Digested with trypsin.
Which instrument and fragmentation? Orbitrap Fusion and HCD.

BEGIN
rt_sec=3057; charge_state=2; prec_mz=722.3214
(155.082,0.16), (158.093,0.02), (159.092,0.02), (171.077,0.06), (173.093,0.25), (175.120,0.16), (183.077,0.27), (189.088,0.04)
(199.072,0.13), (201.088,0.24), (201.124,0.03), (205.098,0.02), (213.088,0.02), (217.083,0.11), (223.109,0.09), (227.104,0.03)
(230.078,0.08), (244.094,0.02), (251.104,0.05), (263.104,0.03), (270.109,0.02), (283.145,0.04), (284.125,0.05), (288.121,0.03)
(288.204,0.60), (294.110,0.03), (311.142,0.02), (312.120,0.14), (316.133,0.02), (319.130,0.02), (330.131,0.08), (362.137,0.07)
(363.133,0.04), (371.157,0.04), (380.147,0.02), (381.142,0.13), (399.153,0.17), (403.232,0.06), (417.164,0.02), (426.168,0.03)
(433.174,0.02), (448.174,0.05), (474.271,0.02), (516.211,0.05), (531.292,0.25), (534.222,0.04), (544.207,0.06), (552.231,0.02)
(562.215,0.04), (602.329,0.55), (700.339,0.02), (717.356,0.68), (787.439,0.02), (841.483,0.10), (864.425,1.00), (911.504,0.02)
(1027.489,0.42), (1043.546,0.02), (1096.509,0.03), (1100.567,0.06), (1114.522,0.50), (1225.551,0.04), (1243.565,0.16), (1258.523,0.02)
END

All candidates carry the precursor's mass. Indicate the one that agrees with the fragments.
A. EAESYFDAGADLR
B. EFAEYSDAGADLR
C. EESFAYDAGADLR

The peptide is EAESYFDAGADLR (A).

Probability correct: 99%
Assignments: 864.425 is y8, 717.356 is y7, 288.204 is y2, 602.329 is y6, 1114.522 is y10, 1027.489 is y9, 183.077 is b2-H2O, 173.093 is a2, 531.292 is y5, 201.088 is b2, 399.153 is b4-H2O, 175.120 is y1, 1243.565 is y11, 312.120 is b3-H2O, 199.072 is internal-ES-H2O, 217.083 is internal-ES, 223.109 is internal-SY-CO, 330.131 is b3, 362.137 is internal-ESY-H2O, 403.232 is y3, 251.104 is internal-SY, 189.088 is internal-ES-CO, 1225.551 is y11-H2O, 283.145 is internal-YF-CO, 562.215 is b5-H2O, 288.121 is internal-AES, 426.168 is internal-YFD, 1096.509 is y10-H2O, 263.104 is internal-FD, 417.164 is b4, 311.142 is internal-YF, 270.109 is internal-AES-H2O, 474.271 is y4, 244.094 is internal-DAG, 380.147 is internal-ESY, 158.093 is y1-NH3